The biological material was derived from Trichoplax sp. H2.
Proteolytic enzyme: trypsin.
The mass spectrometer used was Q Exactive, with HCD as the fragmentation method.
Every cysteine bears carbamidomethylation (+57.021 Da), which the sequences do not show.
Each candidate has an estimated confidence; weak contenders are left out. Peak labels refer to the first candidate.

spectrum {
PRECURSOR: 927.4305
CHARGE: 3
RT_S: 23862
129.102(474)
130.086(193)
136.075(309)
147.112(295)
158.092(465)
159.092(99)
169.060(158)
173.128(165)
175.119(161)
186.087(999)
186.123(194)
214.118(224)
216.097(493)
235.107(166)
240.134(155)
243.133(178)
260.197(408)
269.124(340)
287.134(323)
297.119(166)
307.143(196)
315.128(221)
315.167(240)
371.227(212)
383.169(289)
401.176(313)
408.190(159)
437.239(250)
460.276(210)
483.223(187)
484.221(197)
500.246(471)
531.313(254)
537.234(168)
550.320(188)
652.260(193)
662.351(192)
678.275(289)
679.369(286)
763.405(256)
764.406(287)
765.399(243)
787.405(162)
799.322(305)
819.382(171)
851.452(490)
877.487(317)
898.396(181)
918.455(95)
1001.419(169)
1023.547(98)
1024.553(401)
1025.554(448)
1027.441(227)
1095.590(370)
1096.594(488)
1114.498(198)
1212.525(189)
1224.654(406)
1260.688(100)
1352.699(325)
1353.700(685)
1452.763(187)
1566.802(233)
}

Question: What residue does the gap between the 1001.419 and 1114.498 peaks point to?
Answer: The match is leucine or isoleucine (L/I): gap 113.079, residue mass 113.084.

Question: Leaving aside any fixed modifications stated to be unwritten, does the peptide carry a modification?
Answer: No modification to report.

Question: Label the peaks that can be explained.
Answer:
147.112,y1
307.143,y2
408.190,y3
537.234,y4
269.124,y4²⁺
652.260,y5
799.322,y6
898.396,y7
1027.441,y8
1212.525,y10
235.107,b2
678.275,b6
1001.419,b9
1114.498,b10
129.102,y1-H2O
130.086,y1-NH3
297.119,int(AEN-H2O)
315.128,int(AEN)
437.239,int(PPEI)
550.320,int(PPEII)
679.369,int(PPEIIE)
136.075,Y immonium

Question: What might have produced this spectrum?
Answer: YAENAEPPEIIELVNAEVFDETCK - high, 90%
Apparently also in the isolation window: NATNVEQAFLTMAAEIK (2+, m/z 925.97): b2 186.087, y2 260.197, b3 287.134, b4 401.176, y4 460.276, b5 500.246, y5 531.313, y6 662.351, y7 763.405, y9 1023.547